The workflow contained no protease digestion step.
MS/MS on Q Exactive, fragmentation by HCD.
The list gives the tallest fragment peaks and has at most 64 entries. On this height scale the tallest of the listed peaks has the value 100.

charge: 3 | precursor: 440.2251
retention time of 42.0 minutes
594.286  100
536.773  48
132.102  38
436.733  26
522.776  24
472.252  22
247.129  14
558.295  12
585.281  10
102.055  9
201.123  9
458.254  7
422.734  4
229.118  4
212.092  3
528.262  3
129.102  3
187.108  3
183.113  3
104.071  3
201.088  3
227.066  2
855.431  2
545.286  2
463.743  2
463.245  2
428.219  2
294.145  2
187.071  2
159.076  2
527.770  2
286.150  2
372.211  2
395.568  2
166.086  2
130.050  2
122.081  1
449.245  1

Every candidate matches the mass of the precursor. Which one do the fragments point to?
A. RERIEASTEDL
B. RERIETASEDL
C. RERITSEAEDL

It's C: RERITSEAEDL.

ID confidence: secure, 99%
Annotation: 102.055: imm(E), 132.102: y1, 201.088: internal-EA, 229.118: y2-H2O, 247.129: y2, 286.150: b2, 372.211: b6++, 428.219: b7-NH3++, 436.733: b7++, 463.245: b8-H2O++, 463.743: b8-NH3++, 472.252: b8++, 527.770: b9-H2O++, 528.262: b9-NH3++, 536.773: b9++, 585.281: b10-H2O++, 594.286: b10++, 855.431: b7-NH3